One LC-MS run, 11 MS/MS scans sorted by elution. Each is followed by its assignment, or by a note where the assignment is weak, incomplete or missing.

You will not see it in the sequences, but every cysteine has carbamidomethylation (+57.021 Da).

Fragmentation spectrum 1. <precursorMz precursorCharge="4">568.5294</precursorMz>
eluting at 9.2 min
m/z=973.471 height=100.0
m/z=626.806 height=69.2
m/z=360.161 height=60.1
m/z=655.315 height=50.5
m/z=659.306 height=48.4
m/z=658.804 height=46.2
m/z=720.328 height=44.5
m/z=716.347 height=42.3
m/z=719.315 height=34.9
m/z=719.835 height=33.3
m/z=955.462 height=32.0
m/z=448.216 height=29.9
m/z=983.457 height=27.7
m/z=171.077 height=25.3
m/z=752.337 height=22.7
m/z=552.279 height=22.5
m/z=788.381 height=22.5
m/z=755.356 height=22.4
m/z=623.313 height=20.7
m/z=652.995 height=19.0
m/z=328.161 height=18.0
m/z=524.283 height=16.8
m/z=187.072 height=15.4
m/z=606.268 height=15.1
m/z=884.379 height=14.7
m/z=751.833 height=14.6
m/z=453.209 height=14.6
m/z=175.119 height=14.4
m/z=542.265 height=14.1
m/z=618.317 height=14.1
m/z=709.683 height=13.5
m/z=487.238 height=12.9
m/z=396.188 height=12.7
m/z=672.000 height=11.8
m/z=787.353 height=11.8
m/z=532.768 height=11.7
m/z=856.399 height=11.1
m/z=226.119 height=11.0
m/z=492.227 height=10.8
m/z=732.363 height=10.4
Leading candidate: no reliable match

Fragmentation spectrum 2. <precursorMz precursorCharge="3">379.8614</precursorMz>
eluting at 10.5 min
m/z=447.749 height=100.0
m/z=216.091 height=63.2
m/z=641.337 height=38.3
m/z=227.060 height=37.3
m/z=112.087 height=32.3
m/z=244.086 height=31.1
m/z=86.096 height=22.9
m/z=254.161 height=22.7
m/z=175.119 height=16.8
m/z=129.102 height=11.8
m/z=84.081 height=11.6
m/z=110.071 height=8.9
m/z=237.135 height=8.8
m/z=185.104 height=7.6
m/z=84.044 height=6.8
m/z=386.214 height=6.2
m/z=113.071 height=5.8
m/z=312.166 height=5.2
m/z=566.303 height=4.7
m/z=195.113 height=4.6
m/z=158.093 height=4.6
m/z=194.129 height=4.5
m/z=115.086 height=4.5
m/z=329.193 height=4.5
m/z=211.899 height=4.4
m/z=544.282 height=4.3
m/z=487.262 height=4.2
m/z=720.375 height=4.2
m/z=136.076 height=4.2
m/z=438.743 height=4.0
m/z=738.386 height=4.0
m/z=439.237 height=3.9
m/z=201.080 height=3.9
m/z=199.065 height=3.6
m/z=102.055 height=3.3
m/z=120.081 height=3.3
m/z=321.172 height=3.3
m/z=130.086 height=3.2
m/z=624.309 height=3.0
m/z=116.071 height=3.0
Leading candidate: GERGPPGPAGSR 90%
Mods: none
Matched intensity: 25%
Bond coverage: 5 of 11
Species: Homo sapiens
Annotation: y1 at 175.119; y5 at 487.262; y6 at 544.282; y7 at 641.337; y7++ at 321.172; y8 at 738.386; y1-NH3 at 158.093; y7-NH3 at 624.309; y7-H2O++ at 312.166; y8-H2O at 720.375; imm. E-H2O at 84.044; imm. E at 102.055; imm. R-NH3 at 112.087

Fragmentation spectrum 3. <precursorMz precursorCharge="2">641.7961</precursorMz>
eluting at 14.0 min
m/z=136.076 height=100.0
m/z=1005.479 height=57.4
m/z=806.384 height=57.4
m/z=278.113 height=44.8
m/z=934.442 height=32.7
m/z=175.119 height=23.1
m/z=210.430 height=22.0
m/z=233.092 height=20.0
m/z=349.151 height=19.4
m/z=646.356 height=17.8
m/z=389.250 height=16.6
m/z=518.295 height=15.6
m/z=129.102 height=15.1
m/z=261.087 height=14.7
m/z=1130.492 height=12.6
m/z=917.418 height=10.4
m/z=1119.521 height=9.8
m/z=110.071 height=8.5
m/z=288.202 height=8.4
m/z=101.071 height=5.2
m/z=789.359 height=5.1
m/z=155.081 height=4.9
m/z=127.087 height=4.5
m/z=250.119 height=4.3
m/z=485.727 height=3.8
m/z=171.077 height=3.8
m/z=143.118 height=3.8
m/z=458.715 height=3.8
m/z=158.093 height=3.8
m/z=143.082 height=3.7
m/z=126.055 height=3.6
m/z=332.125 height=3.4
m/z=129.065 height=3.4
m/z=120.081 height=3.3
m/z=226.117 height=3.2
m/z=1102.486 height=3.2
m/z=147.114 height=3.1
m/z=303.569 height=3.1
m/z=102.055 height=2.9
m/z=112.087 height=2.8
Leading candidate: YNAQCQETIR 99%
Mods: only the fixed ones
Matched intensity: 79%
Bond coverage: 9 of 9
Species: Homo sapiens
Annotation: y1 at 175.119; y2 at 288.202; y3 at 389.250; y4 at 518.295; y5 at 646.356; y6 at 806.384; y7 at 934.442; y8 at 1005.479; y9 at 1119.521; b2 at 278.113; b3 at 349.151; y1-NH3 at 158.093; y6-NH3 at 789.359; y7-NH3 at 917.418; y7-H2O++ at 458.715; y9-NH3 at 1102.486; b2-NH3 at 261.087; b3-NH3 at 332.125; a2 at 250.119; imm. Q at 101.071; imm. E at 102.055; imm. R-NH3 at 112.087; imm. Y at 136.076

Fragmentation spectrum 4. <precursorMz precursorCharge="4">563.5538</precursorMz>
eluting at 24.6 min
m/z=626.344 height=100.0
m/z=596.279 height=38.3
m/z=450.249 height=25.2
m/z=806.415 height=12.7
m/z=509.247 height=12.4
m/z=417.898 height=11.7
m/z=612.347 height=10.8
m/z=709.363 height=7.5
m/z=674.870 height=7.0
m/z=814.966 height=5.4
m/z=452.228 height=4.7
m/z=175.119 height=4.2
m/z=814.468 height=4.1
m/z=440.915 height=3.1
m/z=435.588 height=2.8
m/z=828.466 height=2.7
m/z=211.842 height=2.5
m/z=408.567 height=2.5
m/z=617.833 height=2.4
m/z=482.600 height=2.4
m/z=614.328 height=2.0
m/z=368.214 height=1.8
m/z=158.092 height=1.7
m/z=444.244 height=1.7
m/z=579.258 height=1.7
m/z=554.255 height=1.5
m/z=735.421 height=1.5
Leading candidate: FNSPLDKTNSLIWTTRTTR 60%; alternatively something unlisted 40%
Annotation: y1 at 175.119; y6 at 735.421; y6++ at 368.214; y11++ at 674.870; y11+++ at 450.249; b8++ at 452.228; b9++ at 509.247; y1-NH3 at 158.092

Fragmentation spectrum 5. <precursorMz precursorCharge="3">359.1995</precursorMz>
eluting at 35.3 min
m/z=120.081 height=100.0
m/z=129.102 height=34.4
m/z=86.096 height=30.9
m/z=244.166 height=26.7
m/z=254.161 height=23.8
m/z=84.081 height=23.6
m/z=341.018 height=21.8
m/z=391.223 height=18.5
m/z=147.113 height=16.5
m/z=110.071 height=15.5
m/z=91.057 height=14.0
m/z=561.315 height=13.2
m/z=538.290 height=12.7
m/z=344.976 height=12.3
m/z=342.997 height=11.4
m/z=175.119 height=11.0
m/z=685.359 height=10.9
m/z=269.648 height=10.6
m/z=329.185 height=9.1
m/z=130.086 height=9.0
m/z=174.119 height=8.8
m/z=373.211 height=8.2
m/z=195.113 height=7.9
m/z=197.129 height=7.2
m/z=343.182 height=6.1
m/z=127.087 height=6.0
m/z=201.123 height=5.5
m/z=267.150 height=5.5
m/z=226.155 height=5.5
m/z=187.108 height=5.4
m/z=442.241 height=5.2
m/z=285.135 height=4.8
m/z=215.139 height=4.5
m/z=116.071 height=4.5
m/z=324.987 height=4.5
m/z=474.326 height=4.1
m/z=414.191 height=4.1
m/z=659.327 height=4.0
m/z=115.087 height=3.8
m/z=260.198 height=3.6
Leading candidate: RPHFFFPK 99%
Mods: none
Matched intensity: 62%
Bond coverage: 6 of 7
Species: Homo sapiens
Annotation: y1 at 147.113; y2 at 244.166; b2 at 254.161; b3 at 391.223; b4 at 538.290; b4++ at 269.648; b5 at 685.359; b5++ at 343.182; y1-H2O at 129.102; y1-NH3 at 130.086; y2-H2O at 226.155; b3-H2O at 373.211; b3-H2O++ at 187.108; internal-HF at 285.135; imm. K-NH3 at 84.081; imm. H at 110.071; imm. F at 120.081

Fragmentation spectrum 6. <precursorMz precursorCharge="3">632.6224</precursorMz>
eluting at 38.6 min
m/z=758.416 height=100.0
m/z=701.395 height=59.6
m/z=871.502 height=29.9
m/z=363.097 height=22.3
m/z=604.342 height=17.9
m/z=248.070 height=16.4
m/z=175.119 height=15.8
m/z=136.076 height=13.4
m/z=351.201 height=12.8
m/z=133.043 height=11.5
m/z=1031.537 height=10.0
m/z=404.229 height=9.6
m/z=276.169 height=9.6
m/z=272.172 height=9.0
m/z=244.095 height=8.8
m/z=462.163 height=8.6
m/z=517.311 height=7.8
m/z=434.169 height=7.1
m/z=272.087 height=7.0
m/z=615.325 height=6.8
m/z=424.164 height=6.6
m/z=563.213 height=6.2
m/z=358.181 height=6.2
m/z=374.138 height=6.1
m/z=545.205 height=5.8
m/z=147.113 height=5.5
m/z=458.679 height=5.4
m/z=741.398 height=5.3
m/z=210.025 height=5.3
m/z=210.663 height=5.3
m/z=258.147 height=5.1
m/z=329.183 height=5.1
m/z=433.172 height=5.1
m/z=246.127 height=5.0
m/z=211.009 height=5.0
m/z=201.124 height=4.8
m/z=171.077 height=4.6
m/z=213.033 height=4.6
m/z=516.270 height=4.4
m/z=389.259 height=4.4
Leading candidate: SCDVTSNTCLGPSIQTR 99%
Mods: only the fixed ones
Matched intensity: 75%
Bond coverage: 13 of 16
Species: Homo sapiens
Annotation: y1 at 175.119; y2 at 276.169; y3 at 404.229; y4 at 517.311; y5 at 604.342; y6 at 701.395; y6++ at 351.201; y7 at 758.416; y8 at 871.502; y9 at 1031.537; y9++ at 516.270; b2 at 248.070; b3 at 363.097; b4 at 462.163; b5 at 563.213; b5-H2O at 545.205; a4 at 434.169; internal-VT at 201.124; internal-SIQ at 329.183; imm. C(cam) at 133.043

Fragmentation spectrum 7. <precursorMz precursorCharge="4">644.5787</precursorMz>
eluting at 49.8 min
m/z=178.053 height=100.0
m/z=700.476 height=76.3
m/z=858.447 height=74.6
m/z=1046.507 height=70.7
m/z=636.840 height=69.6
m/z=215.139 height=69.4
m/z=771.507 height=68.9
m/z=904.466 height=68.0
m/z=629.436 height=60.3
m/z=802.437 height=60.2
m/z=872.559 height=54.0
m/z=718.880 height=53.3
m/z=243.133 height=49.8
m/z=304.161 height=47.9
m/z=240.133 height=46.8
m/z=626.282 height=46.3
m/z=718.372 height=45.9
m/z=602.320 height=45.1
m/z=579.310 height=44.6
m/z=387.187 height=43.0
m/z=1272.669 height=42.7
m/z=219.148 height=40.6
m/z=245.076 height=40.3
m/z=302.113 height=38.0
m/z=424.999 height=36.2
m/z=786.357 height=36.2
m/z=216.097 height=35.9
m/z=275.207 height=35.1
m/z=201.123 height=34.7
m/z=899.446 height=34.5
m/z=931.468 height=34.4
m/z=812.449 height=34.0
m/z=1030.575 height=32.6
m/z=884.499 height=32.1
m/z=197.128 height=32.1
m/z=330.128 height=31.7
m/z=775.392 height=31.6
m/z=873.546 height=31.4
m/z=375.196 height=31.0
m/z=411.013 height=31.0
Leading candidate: EKEPIVDNTNYGADEEAAGALLKK 90%
Mods: none
Matched intensity: 34%
Bond coverage: 8 of 23
Species: Homo sapiens
Annotation: y2 at 275.207; y6 at 629.436; y7 at 700.476; y8 at 771.507; y13 at 1272.669; y13++ at 636.840; y14++ at 718.372; y15++ at 775.392; b3 at 387.187; b2-H2O at 240.133; b5-H2O at 579.310; internal-EEA at 330.128; y14++ iso1 at 718.880

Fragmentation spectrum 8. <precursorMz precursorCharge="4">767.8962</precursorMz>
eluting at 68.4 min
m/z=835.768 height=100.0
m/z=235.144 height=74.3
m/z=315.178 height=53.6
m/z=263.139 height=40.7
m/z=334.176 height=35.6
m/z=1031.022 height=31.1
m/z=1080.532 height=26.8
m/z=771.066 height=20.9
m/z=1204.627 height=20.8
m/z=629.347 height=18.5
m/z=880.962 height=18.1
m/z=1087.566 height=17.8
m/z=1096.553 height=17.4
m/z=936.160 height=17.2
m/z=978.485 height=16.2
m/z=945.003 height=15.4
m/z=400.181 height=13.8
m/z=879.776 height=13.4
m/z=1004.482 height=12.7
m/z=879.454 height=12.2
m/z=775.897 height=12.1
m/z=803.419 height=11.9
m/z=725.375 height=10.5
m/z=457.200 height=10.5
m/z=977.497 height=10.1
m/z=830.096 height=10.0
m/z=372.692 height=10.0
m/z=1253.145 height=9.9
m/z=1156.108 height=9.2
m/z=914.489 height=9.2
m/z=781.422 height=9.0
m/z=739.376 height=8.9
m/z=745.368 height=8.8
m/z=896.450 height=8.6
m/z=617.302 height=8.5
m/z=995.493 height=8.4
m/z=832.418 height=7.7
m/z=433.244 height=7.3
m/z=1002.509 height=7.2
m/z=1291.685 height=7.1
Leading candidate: YVAVMPPHIGDQPLTGAYTVTLDGRGPSR 99%
Mods: none
Matched intensity: 74%
Bond coverage: 15 of 28
Species: Homo sapiens
Annotation: y6 at 629.347; y6++ at 315.178; y7++ at 372.692; y14++ at 725.375; y15++ at 775.897; y17++ at 880.962; y18++ at 945.003; y19++ at 1002.509; y20++ at 1031.022; y21++ at 1087.566; y22++ at 1156.108; y22+++ at 771.066; y23++ at 1204.627; y23+++ at 803.419; y24++ at 1253.145; y24+++ at 835.768; y25+++ at 879.454; y27+++ at 936.160; b2 at 263.139; b3 at 334.176; b4 at 433.244; a2 at 235.144; internal-PPHIGD at 617.302

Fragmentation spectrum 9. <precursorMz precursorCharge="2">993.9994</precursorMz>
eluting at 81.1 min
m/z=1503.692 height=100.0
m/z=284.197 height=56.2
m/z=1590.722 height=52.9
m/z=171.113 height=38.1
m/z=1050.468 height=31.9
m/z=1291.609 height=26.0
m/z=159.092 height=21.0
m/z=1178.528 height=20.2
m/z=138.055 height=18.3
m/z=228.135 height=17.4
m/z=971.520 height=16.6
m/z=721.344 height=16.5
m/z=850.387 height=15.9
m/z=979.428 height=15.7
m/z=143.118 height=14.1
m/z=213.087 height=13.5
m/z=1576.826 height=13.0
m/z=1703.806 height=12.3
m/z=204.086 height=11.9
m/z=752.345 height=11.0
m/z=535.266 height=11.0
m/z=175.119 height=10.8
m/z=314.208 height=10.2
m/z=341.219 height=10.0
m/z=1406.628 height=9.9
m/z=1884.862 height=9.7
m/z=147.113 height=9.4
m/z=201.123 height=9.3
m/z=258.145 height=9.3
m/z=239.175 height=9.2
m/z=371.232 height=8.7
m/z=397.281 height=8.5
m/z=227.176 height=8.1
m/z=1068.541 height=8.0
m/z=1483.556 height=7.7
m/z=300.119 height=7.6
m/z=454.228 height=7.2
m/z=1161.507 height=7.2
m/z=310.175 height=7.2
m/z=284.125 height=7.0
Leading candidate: AVLLSPDLQAEEWSCLR 99%
Mods: only the fixed ones
Matched intensity: 77%
Bond coverage: 13 of 16
Species: Homo sapiens
Annotation: y1 at 175.119; y4 at 535.266; y5 at 721.344; y6 at 850.387; y7 at 979.428; y8 at 1050.468; y9 at 1178.528; y10 at 1291.609; y11 at 1406.628; y12 at 1503.692; y12++ at 752.345; y13 at 1590.722; y14 at 1703.806; b2 at 171.113; b3 at 284.197; b4 at 397.281; y9-NH3 at 1161.507; a2 at 143.118; internal-LS at 201.123; internal-PD at 213.087; internal-LL at 227.176; internal-SPD at 300.119; internal-LLS at 314.208; internal-PDLQ at 454.228; imm. W at 159.092

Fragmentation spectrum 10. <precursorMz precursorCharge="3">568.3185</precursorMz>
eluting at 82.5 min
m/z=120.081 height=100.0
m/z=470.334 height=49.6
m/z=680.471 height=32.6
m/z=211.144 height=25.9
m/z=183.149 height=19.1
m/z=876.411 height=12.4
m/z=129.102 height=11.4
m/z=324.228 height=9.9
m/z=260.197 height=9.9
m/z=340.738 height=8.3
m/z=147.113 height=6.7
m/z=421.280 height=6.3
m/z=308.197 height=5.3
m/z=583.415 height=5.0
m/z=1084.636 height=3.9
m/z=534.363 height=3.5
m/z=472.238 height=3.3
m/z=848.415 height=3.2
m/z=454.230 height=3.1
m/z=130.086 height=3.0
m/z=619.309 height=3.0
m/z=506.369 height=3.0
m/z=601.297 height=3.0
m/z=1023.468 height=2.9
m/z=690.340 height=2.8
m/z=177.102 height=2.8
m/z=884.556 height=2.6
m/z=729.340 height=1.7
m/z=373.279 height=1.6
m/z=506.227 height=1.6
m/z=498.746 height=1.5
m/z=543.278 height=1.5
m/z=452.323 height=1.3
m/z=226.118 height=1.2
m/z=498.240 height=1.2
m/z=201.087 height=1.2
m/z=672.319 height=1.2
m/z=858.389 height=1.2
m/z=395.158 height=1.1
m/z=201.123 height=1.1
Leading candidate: FM(+15.99)DASALTGIPLPLIK 90%
Mods: oxidation on M2
Matched intensity: 84%
Bond coverage: 6 of 15
Species: Homo sapiens
Annotation: y1 at 147.113; y2 at 260.197; y3 at 373.279; y4 at 470.334; y5 at 583.415; y6 at 680.471; y6++ at 340.738; b10 at 1023.468; y1-H2O at 129.102; y1-NH3 at 130.086; y4-H2O at 452.323; internal-IP-CO at 183.149; internal-IP at 211.144; internal-PLP at 308.197; internal-IPL at 324.228; internal-IPLP at 421.280; internal-PLPLI at 534.363; imm. F at 120.081

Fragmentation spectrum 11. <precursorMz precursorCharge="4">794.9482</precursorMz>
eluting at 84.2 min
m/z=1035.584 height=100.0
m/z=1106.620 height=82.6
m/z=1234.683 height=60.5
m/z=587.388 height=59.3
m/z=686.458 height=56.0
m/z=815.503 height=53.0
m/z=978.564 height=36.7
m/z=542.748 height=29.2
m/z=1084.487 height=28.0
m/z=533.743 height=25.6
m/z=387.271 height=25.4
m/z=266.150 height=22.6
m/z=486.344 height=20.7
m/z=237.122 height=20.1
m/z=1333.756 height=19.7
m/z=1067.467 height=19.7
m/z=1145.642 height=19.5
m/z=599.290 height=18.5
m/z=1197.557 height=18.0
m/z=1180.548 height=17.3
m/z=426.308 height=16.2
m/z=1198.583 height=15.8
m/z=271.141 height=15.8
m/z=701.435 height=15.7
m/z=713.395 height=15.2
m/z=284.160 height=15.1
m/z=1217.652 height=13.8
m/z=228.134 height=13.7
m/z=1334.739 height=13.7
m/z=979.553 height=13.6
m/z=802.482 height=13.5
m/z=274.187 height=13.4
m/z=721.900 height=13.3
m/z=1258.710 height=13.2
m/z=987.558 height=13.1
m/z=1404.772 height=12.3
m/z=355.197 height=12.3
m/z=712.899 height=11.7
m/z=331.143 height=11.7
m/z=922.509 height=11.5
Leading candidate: KIAIFGATGQTGLTTLAQAVQAGYEVTVLVR 99%
Mods: none
Matched intensity: 69%
Bond coverage: 18 of 30
Species: Homo sapiens
Annotation: y2 at 274.187; y3 at 387.271; y4 at 486.344; y5 at 587.388; y6 at 686.458; y7 at 815.503; y8 at 978.564; y9 at 1035.584; y10 at 1106.620; y11 at 1234.683; y12 at 1333.756; y13 at 1404.772; b4 at 426.308; b7 at 701.435; b8 at 802.482; b10 at 987.558; b12 at 1145.642; b13 at 1258.710; b19++ at 922.509; y11-NH3 at 1217.652; b15-H2O++ at 721.900; internal-VQ at 228.134; internal-AQA at 271.141

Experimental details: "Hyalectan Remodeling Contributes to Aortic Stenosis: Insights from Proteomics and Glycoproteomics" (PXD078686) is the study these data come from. The specimen is from Homo sapiens. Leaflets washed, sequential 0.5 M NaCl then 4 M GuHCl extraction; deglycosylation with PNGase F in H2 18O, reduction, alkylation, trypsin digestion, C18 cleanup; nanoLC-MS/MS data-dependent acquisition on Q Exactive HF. Sample conditions: material: aortic valve leaflet; extract: 4 M guanidine hydrochloride extract (core matrisome), deglycosylated. The digestion used trypsin. Instrument used: Q Exactive HF. Fragmentation used: HCD.